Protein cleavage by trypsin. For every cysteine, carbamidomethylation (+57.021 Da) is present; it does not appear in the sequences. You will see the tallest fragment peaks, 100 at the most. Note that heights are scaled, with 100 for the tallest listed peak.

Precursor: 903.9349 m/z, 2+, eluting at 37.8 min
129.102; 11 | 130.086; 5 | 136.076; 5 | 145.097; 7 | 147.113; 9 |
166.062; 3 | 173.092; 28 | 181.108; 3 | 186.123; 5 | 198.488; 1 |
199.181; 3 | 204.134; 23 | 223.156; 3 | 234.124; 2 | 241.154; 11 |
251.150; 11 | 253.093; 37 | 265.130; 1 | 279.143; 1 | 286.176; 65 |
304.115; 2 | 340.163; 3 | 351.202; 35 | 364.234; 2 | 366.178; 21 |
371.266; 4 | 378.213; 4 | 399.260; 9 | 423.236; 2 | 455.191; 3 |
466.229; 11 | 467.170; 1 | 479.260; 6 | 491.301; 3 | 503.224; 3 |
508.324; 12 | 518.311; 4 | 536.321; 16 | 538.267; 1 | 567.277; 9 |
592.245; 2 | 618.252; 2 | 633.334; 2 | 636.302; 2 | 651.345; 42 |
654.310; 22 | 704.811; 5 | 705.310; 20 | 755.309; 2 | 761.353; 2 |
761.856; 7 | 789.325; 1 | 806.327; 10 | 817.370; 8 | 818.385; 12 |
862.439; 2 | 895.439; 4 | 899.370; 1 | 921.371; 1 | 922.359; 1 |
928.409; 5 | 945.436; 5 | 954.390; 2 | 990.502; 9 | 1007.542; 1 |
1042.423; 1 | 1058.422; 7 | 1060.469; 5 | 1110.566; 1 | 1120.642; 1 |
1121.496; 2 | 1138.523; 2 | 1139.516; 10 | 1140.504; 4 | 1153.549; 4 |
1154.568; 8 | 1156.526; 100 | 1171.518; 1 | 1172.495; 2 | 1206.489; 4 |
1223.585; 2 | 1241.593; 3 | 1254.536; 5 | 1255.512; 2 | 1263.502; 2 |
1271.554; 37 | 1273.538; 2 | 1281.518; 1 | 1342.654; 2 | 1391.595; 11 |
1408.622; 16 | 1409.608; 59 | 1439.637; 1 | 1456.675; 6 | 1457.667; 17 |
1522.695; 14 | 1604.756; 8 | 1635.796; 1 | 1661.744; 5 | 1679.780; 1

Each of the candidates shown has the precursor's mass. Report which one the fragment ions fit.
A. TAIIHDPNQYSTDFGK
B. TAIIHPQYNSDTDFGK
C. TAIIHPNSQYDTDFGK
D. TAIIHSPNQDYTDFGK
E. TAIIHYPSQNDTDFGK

A
Matched b and y ions: 21 for A, 14 for B, 15 for C, 14 for D and 14 for E.

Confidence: 99%
Peak labels:
y1-H2O	129.102
y1-NH3	130.086
imm. Y	136.076
a2	145.097
y1	147.113
b2	173.092
y2-H2O	186.123
y2	204.134
internal IH-CO	223.156
internal IH	251.150
internal HD	253.093
b3	286.176
internal STD	304.115
internal PNQ	340.163
y3	351.202
internal IIH	364.234
internal IHD	366.178
a4	371.266
b4	399.260
internal DPNQ	455.191
y4	466.229
internal IIHD	479.260
internal PNQY	503.224
a5	508.324
b5-H2O	518.311
b5	536.321
y5	567.277
b6-H2O	633.334
y6-H2O	636.302
b6	651.345
y6	654.310
y12^2+	704.811
y13^2+	761.353
y7	817.370
b8	862.439
y8-NH3	928.409
y8	945.436
b9	990.502
y10-H2O	1138.523
y10	1156.526
y11-NH3	1254.536
y11	1271.554
y12-NH3	1391.595
y12	1408.622
b13-NH3	1439.637
b13	1456.675